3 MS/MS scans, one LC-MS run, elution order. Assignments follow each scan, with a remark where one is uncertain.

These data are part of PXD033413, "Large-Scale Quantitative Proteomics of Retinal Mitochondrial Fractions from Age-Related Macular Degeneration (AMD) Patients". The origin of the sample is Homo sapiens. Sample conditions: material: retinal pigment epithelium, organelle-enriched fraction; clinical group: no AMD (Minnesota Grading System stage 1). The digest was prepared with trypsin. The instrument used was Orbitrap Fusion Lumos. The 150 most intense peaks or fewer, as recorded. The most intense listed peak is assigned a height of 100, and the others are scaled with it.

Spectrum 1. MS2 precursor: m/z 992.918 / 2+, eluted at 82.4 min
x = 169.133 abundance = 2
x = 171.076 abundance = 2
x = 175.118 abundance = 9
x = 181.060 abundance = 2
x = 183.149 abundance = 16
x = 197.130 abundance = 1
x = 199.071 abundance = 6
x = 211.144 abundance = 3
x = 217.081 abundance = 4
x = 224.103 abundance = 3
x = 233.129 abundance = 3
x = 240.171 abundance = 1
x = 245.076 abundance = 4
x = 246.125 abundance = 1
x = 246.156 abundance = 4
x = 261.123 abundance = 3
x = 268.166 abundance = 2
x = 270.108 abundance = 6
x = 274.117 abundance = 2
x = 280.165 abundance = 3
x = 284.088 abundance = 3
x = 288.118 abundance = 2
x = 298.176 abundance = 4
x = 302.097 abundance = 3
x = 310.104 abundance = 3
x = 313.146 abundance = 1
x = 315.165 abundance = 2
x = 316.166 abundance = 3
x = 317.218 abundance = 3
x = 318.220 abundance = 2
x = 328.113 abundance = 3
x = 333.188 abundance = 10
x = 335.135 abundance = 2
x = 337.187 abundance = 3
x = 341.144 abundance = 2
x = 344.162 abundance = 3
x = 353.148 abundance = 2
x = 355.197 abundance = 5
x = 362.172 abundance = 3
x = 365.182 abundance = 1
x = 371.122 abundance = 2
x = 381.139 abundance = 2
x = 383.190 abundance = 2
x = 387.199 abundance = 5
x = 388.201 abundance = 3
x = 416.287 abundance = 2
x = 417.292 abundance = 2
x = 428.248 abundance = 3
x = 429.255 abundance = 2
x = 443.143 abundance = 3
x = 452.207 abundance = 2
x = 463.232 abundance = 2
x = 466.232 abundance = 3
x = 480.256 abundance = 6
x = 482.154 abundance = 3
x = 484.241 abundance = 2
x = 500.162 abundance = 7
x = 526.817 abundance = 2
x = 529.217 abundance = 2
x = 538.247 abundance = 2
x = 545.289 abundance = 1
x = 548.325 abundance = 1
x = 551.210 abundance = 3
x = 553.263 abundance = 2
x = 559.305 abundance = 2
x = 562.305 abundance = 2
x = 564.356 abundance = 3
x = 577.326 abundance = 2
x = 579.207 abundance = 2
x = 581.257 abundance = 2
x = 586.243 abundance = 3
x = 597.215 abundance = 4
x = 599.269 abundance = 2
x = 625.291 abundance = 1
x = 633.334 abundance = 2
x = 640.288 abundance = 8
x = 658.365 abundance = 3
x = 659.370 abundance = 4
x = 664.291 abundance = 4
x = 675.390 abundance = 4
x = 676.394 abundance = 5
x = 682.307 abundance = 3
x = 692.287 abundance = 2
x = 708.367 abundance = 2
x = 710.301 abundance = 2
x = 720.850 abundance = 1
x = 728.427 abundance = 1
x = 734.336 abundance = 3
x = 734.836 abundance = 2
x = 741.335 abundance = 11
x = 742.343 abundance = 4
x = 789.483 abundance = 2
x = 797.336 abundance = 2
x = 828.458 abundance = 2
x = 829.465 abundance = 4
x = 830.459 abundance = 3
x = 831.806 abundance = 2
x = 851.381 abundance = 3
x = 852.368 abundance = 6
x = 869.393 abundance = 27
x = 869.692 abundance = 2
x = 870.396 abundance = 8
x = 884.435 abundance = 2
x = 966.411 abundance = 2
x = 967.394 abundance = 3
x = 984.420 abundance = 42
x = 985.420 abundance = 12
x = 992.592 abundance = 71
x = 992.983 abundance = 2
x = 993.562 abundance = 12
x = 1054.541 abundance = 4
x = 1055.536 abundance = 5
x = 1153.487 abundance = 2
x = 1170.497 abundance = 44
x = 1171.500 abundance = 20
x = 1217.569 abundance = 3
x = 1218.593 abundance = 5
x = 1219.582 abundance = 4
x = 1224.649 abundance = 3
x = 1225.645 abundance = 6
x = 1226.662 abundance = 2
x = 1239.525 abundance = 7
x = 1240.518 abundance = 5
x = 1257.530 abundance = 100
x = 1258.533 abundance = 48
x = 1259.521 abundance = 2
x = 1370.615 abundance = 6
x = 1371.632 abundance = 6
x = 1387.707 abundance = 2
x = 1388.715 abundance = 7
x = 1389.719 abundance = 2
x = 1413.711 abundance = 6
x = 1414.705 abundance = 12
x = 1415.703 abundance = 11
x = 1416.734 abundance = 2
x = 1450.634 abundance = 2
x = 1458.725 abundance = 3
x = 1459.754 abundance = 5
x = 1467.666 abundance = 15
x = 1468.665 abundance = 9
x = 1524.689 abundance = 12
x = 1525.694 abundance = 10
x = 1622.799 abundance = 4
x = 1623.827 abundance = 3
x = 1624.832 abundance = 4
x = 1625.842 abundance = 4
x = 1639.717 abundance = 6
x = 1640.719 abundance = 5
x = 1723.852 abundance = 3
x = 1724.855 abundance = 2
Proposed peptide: ESEDGPVSWDQTC(pam)FSAR
Reliability: 0.65
Interpreted peaks:
m/z 175.118: y1
m/z 199.071: b2-H2O
m/z 217.081: b2
m/z 246.156: y2
m/z 270.108: int(DGP)
m/z 284.088: int(EDG-H2O)
m/z 302.097: int(EDG)
m/z 328.113: b3-H2O
m/z 333.188: y3
m/z 443.143: b4-H2O
m/z 463.232: y4-NH3
m/z 480.256: y4
m/z 500.162: b5-H2O
m/z 597.215: b6-H2O
m/z 734.336: y12²⁺
m/z 734.836: y12²⁺ M+1
m/z 1370.615: y11
m/z 1450.634: y12-NH3
m/z 1467.666: y12
m/z 1468.665: y12 M+1
m/z 1524.689: y13
m/z 1525.694: y13 M+1
m/z 1639.717: y14
m/z 1640.719: y14 M+1

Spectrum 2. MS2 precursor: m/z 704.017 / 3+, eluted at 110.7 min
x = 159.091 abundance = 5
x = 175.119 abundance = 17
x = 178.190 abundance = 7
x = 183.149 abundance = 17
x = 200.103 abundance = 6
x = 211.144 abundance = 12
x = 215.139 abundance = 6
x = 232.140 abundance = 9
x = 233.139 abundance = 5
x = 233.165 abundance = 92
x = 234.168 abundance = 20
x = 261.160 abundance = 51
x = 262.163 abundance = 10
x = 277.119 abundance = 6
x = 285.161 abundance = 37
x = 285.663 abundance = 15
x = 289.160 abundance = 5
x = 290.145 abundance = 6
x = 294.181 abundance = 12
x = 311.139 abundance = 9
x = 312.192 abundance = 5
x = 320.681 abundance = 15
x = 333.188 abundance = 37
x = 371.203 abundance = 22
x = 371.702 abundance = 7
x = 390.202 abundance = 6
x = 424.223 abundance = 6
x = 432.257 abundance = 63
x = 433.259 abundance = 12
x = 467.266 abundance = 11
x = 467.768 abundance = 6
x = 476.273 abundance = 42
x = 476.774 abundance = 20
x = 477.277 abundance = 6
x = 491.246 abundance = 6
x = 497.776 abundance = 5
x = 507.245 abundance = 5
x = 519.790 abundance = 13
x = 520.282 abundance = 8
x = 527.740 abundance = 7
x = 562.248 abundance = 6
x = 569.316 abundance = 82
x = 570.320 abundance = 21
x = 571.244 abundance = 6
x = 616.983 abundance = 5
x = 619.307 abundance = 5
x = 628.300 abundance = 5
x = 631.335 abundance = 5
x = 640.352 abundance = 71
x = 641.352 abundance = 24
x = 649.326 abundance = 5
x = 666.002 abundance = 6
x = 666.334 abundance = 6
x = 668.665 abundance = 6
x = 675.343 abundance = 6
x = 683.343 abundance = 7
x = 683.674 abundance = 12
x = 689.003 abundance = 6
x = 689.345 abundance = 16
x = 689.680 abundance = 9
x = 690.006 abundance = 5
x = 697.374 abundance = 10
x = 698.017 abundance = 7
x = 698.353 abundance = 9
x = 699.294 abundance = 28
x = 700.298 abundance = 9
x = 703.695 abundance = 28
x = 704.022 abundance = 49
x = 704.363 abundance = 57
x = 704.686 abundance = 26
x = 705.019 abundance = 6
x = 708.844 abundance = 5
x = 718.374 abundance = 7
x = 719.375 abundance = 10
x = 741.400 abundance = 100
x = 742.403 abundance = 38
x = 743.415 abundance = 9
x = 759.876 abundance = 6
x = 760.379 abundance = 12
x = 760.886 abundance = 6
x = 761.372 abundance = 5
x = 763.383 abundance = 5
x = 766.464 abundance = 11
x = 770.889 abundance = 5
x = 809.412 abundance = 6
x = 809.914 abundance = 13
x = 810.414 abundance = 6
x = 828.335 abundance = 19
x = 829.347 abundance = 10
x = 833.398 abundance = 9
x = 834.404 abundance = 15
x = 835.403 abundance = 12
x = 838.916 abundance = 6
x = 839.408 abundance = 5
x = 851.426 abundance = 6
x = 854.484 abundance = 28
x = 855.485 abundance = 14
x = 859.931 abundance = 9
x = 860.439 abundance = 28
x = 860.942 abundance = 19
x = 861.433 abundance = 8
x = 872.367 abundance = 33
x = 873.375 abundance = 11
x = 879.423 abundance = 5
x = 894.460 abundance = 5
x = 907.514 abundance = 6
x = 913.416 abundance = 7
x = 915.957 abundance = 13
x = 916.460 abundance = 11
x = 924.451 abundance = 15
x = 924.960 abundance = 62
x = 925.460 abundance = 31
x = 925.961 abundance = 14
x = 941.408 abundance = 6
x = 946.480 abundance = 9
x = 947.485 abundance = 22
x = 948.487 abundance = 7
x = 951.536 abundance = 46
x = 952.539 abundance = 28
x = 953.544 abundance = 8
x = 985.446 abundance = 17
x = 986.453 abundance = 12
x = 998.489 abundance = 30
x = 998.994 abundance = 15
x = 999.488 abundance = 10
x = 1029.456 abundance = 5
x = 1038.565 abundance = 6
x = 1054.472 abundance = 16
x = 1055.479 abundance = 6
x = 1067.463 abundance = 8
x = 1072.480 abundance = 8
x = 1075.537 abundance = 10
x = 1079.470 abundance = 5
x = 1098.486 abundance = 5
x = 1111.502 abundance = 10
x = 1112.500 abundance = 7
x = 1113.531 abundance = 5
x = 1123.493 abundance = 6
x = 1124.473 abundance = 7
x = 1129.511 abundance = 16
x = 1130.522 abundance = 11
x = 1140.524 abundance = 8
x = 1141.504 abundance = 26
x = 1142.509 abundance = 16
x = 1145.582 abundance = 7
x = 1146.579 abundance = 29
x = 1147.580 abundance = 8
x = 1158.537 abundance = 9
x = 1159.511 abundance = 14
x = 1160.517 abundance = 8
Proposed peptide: LFETVEELSSPLTAHVTGR with an aluminium ion in place of three protons (+23.958 Da) (unlocalised)
Reliability: 0.90
Species: Homo sapiens
Interpreted peaks:
m/z 175.119: y1
m/z 183.149: int(PL-CO)
m/z 211.144: int(PL)
m/z 215.139: int(LT)
m/z 232.140: y2
m/z 233.165: a2
m/z 234.168: a2 M+1
m/z 261.160: b2
m/z 262.163: b2 M+1
m/z 277.119: int(FE)
m/z 285.161: y5²⁺
m/z 285.663: y5²⁺ M+1
m/z 294.181: int(PLT-H2O)
m/z 312.192: int(PLT)
m/z 320.681: y6²⁺
m/z 333.188: y3
m/z 371.203: y7²⁺
m/z 371.702: y7²⁺ M+1
m/z 390.202: b3
m/z 432.257: y4
m/z 433.259: y4 M+1
m/z 467.266: y9-H2O²⁺
m/z 467.768: y9-H2O²⁺ M+1
m/z 476.273: y9²⁺
m/z 476.774: y9²⁺ M+1
m/z 477.277: y9²⁺ M+2
m/z 491.246: b4
m/z 519.790: y10²⁺
m/z 569.316: y5
m/z 570.320: y5 M+1
m/z 640.352: y6
m/z 641.352: y6 M+1
m/z 698.017: precursor-H2O³⁺
m/z 698.353: precursor-H2O³⁺ M+1
m/z 704.022: precursor³⁺
m/z 704.363: precursor³⁺ M+1
m/z 741.400: y7
m/z 742.403: y7 M+1
m/z 854.484: y8
m/z 855.485: y8 M+1
m/z 872.367: b7
m/z 873.375: b7 M+1
m/z 951.536: y9
m/z 952.539: y9 M+1
m/z 953.544: y9 M+2
m/z 985.446: b8
m/z 986.453: b8 M+1
m/z 1038.565: y10
m/z 1054.472: b9-H2O
m/z 1055.479: b9-H2O M+1
m/z 1072.480: b9
m/z 1141.504: b10-H2O
m/z 1142.509: b10-H2O M+1
m/z 1159.511: b10
m/z 1160.517: b10 M+1

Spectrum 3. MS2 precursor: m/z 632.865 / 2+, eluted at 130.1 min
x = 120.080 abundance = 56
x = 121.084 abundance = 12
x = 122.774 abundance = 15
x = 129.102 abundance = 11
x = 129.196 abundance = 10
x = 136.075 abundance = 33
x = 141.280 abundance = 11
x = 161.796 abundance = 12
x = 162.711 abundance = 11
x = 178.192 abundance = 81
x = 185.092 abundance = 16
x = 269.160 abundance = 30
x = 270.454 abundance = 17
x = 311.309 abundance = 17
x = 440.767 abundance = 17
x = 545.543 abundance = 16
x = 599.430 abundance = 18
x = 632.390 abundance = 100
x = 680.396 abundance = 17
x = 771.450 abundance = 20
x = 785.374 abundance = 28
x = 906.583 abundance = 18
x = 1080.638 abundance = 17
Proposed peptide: SPSSLLIANLHL
Reliability: 0.85
Molecular formula: C57H97N15O17 | Calculated mass: 1263.7187 Da | Species: Homo sapiens
Interpreted peaks:
m/z 185.092: b2
m/z 269.160: y2
m/z 680.396: y6
m/z 906.583: y8
m/z 1080.638: y10